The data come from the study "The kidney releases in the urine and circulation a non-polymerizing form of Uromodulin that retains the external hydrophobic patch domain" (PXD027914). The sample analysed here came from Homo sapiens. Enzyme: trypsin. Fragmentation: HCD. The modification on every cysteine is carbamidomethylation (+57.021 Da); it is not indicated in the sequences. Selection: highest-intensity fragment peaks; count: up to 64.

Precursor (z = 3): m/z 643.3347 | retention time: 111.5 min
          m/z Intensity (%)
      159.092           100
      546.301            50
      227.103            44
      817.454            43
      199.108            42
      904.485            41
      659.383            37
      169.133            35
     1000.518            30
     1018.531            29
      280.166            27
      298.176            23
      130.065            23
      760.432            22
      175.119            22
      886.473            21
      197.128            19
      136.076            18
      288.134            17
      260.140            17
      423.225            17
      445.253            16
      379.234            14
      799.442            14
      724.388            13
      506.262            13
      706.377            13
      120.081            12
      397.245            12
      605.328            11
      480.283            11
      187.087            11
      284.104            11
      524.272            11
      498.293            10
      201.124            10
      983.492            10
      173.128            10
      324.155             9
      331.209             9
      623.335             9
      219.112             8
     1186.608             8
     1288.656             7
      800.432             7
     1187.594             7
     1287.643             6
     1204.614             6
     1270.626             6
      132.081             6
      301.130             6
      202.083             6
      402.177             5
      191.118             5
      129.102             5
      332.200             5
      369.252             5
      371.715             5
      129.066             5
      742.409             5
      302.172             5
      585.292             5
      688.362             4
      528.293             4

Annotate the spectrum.
159.09: W immonium, 546.30: y5, 227.10: b2, 817.45: y8, 199.11: a2, 904.49: y9, 659.38: y6, 169.13: int. PV-CO, 1000.52: y10-H2O, 1018.53: y10, 280.17: int. PVT-H2O, 298.18: int. PVT, 760.43: y7, 175.12: y1, 886.47: y9-H2O, 197.13: int. PV, 288.13: int. TW, 260.14: int. TW-CO, 423.23: b4, 445.25: y4, 799.44: y8-H2O, 724.39: b7, 506.26: b5-H2O, 706.38: b7-H2O, 397.25: int. PVTV, 605.33: b6-H2O, 524.27: b5, 498.29: int. PVTVT, 201.12: int. VT, 173.13: int. VT-CO, 324.16: b3, 331.21: y3, 623.34: b6, 1186.61: y11-H2O, 1288.66: y12-H2O isotope, 800.43: y8-NH3, 1287.64: y12-H2O, 1204.61: y11, 301.13: int. WN, 202.08: int. NS, 402.18: int. TWN, 371.72: y7-H2O++, 302.17: int. TVT, 528.29: y5-H2O

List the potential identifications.
1. PEPVTVTWNSGTLTNGVR (0.99)

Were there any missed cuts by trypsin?
Zero missed sites.